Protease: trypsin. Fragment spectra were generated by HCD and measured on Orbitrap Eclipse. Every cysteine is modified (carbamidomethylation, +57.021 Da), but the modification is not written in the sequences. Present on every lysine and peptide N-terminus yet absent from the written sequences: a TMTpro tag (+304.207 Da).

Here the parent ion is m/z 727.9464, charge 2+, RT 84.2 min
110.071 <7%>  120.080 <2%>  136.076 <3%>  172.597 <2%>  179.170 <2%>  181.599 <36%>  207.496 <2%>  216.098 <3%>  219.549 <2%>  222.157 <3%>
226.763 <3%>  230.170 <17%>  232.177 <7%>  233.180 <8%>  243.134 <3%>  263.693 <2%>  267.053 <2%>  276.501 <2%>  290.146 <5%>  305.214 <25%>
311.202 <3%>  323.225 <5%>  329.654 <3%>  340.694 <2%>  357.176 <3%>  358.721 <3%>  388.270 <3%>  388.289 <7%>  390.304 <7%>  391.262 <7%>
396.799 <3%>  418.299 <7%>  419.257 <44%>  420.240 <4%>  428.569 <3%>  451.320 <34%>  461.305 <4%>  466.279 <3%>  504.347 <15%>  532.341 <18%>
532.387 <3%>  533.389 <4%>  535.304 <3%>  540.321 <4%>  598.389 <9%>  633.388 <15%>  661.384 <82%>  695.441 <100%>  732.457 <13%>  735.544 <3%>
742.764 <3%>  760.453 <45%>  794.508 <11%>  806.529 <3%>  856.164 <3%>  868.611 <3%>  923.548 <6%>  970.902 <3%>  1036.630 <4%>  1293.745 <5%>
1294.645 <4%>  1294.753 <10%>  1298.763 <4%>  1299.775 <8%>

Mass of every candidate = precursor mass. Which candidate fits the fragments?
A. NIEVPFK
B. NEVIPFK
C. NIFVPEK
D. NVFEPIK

Choose A, NIEVPFK.

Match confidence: firm
Matched peaks: {"y1": 451.320, "y2": 598.389, "y3": 695.441, "y4": 794.508, "y5": 923.548, "y6": 1036.630, "b1": 419.257, "b2": 532.341, "b3": 661.384, "b4": 760.453, "a1": 391.262, "a2": 504.347, "a3": 633.388, "a4": 732.457, "internal-IE": 243.134, "imm. F": 120.080, "intact tag": 305.214}